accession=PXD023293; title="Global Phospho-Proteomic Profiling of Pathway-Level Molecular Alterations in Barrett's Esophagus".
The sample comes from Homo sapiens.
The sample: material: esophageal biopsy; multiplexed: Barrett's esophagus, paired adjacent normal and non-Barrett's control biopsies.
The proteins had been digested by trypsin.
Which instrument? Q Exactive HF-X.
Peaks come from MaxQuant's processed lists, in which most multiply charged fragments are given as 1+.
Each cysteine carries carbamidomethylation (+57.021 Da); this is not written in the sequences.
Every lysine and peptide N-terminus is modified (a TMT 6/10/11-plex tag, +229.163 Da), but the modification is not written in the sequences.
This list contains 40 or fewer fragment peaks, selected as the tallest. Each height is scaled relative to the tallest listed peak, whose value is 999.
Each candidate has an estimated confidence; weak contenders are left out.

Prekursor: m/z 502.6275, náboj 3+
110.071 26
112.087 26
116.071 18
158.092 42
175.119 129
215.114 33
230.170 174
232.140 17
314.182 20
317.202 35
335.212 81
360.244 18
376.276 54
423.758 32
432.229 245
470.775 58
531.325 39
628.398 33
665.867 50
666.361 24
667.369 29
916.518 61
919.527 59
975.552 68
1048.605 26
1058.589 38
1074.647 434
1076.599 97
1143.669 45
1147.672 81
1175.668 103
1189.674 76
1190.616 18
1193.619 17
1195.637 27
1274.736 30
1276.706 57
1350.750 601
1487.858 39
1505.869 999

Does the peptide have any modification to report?
Yes. The peptide carries the following: deamidation on N2.

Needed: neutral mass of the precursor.
Result 1504.861 Da; calc: (m/z − 1.00728) × 3.

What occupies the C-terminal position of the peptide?
Arginine [R].

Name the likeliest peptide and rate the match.
1. SN[+0.9840]GKETVVGR 99%

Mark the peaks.
112.087 -> imm R-NH3, 158.092 -> y1-NH3, 175.119 -> y1, 215.114 -> y2-NH3, 230.170 -> cleaved tag, 232.140 -> y2, 314.182 -> y3-NH3, 317.202 -> b1, 423.758 -> b4(2+), 432.229 -> b2, 531.325 -> y5, 975.552 -> b5, 1048.605 -> a6, 1058.589 -> b6-H2O, 1074.647 -> y8, 1076.599 -> b6, 1147.672 -> a7, 1175.668 -> b7, 1189.674 -> y9, 1274.736 -> b8, 1505.869 -> prec